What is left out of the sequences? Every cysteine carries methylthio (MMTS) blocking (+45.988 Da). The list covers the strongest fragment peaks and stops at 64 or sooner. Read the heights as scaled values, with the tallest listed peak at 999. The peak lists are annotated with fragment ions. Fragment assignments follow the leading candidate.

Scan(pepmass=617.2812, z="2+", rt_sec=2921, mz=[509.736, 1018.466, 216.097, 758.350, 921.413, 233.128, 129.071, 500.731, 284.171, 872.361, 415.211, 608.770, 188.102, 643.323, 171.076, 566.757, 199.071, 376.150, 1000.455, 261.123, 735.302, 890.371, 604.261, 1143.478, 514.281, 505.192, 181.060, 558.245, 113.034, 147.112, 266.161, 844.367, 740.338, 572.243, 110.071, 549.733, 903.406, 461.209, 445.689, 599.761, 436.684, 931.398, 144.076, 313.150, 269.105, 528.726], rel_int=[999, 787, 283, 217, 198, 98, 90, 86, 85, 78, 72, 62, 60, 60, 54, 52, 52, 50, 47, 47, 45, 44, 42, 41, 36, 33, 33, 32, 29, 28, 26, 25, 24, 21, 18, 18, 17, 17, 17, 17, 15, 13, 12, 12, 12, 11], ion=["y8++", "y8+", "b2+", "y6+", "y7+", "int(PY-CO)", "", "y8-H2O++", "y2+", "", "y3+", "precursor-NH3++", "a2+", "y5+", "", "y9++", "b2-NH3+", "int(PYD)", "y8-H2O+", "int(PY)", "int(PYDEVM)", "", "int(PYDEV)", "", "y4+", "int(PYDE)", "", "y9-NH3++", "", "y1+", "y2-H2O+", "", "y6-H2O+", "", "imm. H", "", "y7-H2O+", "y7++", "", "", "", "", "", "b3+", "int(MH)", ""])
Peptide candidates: {"TNPYDEVMHK": "firm"}
Modifications: none
Molecular formula: C53H80N14O18S
Theoretical neutral mass: 1232.5496 Da

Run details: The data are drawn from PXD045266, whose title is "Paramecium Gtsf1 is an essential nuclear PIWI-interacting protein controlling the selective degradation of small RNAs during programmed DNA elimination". Organism of origin: Paramecium triaurelia. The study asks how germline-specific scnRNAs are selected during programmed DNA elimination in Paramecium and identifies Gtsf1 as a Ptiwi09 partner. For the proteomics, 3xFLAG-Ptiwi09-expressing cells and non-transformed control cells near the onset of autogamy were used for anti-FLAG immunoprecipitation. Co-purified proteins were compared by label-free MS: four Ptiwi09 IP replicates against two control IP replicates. Digestion of the proteins employed trypsin. Spectra from LTQ Orbitrap Elite.